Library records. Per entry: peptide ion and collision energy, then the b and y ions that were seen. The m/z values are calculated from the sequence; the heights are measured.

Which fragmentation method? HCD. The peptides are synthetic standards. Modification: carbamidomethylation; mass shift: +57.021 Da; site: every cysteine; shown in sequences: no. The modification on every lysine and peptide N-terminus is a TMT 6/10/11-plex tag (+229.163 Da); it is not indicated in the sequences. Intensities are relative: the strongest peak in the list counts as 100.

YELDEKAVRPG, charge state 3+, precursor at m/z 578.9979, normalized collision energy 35
m/z = 173.092 RelativeIntensity = 25 ion = y2
m/z = 428.782 RelativeIntensity = 17 ion = y6^2
m/z = 493.303 RelativeIntensity = 100 ion = y7^2
m/z = 522.276 RelativeIntensity = 25 ion = b2
m/z = 607.359 RelativeIntensity = 17 ion = y9^2
m/z = 618.847 RelativeIntensity = 25 ion = b6^2
m/z = 654.366 RelativeIntensity = 25 ion = b7^2
m/z = 671.880 RelativeIntensity = 8 ion = y10^2
m/z = 703.900 RelativeIntensity = 17 ion = b8^2
m/z = 750.387 RelativeIntensity = 42 ion = b4

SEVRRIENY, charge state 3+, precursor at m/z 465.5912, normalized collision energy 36
m/z = 182.081 RelativeIntensity = 16 ion = y1
m/z = 296.124 RelativeIntensity = 3 ion = y2
m/z = 317.202 RelativeIntensity = 20 ion = b1
m/z = 351.211 RelativeIntensity = 8 ion = b4^2
m/z = 425.730 RelativeIntensity = 1 ion = y6^2
m/z = 429.261 RelativeIntensity = 7 ion = b5^2
m/z = 446.245 RelativeIntensity = 100 ion = b2
m/z = 475.264 RelativeIntensity = 63 ion = y7^2
m/z = 485.803 RelativeIntensity = 2 ion = b6^2
m/z = 539.786 RelativeIntensity = 4 ion = y8^2
m/z = 545.313 RelativeIntensity = 5 ion = b3
m/z = 550.325 RelativeIntensity = 14 ion = b7^2
m/z = 607.346 RelativeIntensity = 3 ion = b8^2
m/z = 694.352 RelativeIntensity = 4 ion = y5
m/z = 701.414 RelativeIntensity = 2 ion = b4

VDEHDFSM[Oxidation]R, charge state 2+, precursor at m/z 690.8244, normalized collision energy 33
m/z = 175.119 RelativeIntensity = 27 ion = y1
m/z = 329.239 RelativeIntensity = 23 ion = b1
m/z = 409.186 RelativeIntensity = 4 ion = y3
m/z = 413.201 RelativeIntensity = 16 ion = b5^2
m/z = 444.266 RelativeIntensity = 65 ion = b2
m/z = 486.735 RelativeIntensity = 8 ion = b6^2
m/z = 530.251 RelativeIntensity = 13 ion = b7^2
m/z = 556.255 RelativeIntensity = 56 ion = y4
m/z = 573.308 RelativeIntensity = 25 ion = b3
m/z = 603.769 RelativeIntensity = 5 ion = b8^2
m/z = 671.282 RelativeIntensity = 4 ion = y5
m/z = 710.367 RelativeIntensity = 9 ion = b4
m/z = 808.341 RelativeIntensity = 8 ion = y6
m/z = 825.394 RelativeIntensity = 100 ion = b5
m/z = 937.383 RelativeIntensity = 14 ion = y7
m/z = 972.462 RelativeIntensity = 8 ion = b6
m/z = 1052.410 RelativeIntensity = 6 ion = y8
m/z = 1059.495 RelativeIntensity = 3 ion = b7
m/z = 1206.530 RelativeIntensity = 4 ion = b8